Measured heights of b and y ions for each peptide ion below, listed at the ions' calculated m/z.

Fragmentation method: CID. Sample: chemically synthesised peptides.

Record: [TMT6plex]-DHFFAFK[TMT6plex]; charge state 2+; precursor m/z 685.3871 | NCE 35
- 345.20 / 78 = b1
- 376.28 / 37 = y1
- 482.26 / 47 = b2
- 513.29 / 11 = y6²⁺
- 523.34 / 53 = y2
- 594.38 / 62 = y3
- 629.32 / 54 = b3
- 741.45 / 100 = y4
- 776.39 / 41 = b4
- 847.43 / 36 = b5
- 888.52 / 65 = y5
- 994.50 / 32 = b6
- 1025.58 / 85 = y6

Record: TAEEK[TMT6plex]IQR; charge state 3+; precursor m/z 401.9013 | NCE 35
- 173.09 / 13 = b2
- 175.12 / 2 = y1
- 302.13 / 3 = b3
- 303.18 / 6 = y2
- 387.26 / 9 = y4²⁺
- 394.72 / 6 = b5²⁺
- 416.26 / 8 = y3
- 431.18 / 1 = b4
- 451.78 / 26 = y5²⁺
- 516.31 / 100 = y6²⁺
- 551.82 / 8 = y7²⁺

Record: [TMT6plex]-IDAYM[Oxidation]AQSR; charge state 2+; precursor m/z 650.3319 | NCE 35
- 262.15 / 2 = y2
- 343.25 / 16 = b1
- 386.18 / 2 = y6²⁺
- 390.21 / 2 = y3
- 458.28 / 100 = b2
- 461.25 / 6 = y4
- 529.32 / 9 = b3
- 608.28 / 3 = y5
- 692.38 / 14 = b4
- 771.35 / 6 = y6
- 839.42 / 12 = b5
- 842.38 / 65 = y7
- 910.45 / 8 = b6
- 957.41 / 27 = y8
- 1038.51 / 7 = b7
- 1125.54 / 9 = b8

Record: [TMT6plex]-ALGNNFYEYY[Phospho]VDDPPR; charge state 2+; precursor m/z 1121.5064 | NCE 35
- 369.22 / 57 = y3
- 414.29 / 2 = b2
- 471.31 / 1 = b3
- 484.25 / 7 = y4
- 585.36 / 3 = b4
- 698.35 / 2 = y6
- 699.40 / 4 = b5
- 846.47 / 7 = b6
- 941.38 / 2 = y7
- 971.41 / 1 = y15²⁺
- 1009.53 / 6 = b7
- 1104.44 / 6 = y8
- 1138.57 / 8 = b8
- 1301.64 / 5 = b9
- 1396.55 / 4 = y10
- 1543.61 / 2 = y11
- 1544.67 / 5 = b10
- 1643.73 / 3 = b11
- 1657.66 / 2 = y12
- 1758.76 / 18 = b12
- 1828.72 / 2 = y14
- 1873.79 / 100 = b13
- 1941.81 / 2 = y15

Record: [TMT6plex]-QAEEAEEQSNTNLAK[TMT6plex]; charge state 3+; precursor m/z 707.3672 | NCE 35
- 358.23 / 2 = b1
- 376.28 / 58 = y1
- 388.25 / 2 = y5²⁺
- 429.27 / 5 = b2
- 447.31 / 100 = y2
- 488.78 / 2 = y7²⁺
- 552.81 / 5 = y8²⁺
- 558.31 / 7 = b3
- 560.40 / 23 = y3
- 617.34 / 7 = y9²⁺
- 674.44 / 60 = y4
- 681.86 / 28 = y10²⁺
- 687.35 / 28 = b4
- 758.39 / 28 = b5
- 775.49 / 12 = y5
- 846.42 / 2 = y13²⁺
- 881.94 / 2 = y14²⁺
- 887.43 / 23 = b6
- 889.53 / 9 = y6
- 976.56 / 5 = y7
- 1016.47 / 14 = b7
- 1144.53 / 16 = b8
- 1231.56 / 7 = b9
- 1345.61 / 5 = b10